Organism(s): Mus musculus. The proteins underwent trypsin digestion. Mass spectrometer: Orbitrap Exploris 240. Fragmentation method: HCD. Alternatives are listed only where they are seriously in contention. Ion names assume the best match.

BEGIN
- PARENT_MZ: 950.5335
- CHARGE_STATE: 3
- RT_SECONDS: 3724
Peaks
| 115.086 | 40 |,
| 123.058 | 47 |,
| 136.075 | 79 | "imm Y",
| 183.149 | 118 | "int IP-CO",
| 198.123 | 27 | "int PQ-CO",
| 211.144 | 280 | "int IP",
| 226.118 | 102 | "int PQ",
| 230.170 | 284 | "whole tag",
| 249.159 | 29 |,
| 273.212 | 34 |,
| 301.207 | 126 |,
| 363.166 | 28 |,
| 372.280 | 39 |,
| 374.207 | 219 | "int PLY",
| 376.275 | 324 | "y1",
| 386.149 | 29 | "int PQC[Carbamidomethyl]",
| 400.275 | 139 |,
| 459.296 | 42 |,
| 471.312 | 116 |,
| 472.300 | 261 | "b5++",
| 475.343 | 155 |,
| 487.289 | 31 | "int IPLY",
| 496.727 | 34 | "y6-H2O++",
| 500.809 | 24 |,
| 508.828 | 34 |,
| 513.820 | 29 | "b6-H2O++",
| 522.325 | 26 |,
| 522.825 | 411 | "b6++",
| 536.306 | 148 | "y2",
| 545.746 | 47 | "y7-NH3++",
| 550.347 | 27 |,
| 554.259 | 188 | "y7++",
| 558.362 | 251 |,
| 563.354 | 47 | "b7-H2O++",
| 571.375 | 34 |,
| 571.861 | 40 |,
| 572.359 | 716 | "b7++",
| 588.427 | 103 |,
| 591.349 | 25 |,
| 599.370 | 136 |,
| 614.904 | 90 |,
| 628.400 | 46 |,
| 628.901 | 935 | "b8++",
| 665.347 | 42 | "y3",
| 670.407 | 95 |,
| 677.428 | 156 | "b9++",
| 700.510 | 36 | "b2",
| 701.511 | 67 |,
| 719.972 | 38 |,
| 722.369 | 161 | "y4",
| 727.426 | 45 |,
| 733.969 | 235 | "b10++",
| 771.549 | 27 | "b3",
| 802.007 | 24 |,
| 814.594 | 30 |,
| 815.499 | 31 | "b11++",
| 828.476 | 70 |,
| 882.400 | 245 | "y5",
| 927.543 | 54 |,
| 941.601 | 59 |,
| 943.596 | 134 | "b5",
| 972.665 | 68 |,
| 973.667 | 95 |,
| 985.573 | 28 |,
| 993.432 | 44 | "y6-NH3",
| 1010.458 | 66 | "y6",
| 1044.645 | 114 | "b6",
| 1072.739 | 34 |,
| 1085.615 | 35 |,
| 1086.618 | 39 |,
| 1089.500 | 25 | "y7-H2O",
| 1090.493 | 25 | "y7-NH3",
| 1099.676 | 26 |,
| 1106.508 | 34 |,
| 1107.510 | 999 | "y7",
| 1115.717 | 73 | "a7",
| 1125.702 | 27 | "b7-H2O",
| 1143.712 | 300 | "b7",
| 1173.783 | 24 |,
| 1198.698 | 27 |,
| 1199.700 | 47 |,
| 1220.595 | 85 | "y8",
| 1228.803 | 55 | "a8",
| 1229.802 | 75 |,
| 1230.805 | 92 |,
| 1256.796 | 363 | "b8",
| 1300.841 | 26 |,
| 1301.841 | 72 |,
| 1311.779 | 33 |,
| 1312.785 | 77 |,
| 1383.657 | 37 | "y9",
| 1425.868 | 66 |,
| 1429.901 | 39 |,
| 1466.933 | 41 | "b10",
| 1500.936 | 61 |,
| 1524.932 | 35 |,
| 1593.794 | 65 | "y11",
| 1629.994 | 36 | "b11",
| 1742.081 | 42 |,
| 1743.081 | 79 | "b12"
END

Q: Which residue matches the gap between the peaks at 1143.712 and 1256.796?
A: Between the peaks lies a gap of 113.084, matching leucine or isoleucine (L/I), for which the residue mass is 113.084.

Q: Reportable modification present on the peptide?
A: Yes, the peptide bears a TMT 6/10/11-plex tag on the N-terminus, a TMT 6/10/11-plex tag on K2, carbamidomethylation on C15, carbamidomethylation on C18 and a TMT 6/10/11-plex tag on K19.

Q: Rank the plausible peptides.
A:
- [TMT6plex]-LK[TMT6plex]AGDTVIPLYIPQC[Carbamidomethyl]GEC[Carbamidomethyl]K[TMT6plex] - near certain, 99%
Another precursor seems to contribute: [TMT6plex]-AVAQAGTVGTLLIVK[TMT6plex], 2+, precursor 950.10. Ions: 400.275 [b2], 471.312 [b3], 475.343 [y2], 588.427 [y3], 599.370 [b4], 670.407 [b5], 701.511 [y4], 727.426 [b6], 814.594 [y5], 828.476 [b7], 927.543 [b8], 972.665 [y7], 1085.615 [b10], 1198.698 [b11], 1229.802 [y10], 1300.841 [y11], 1311.779 [b12]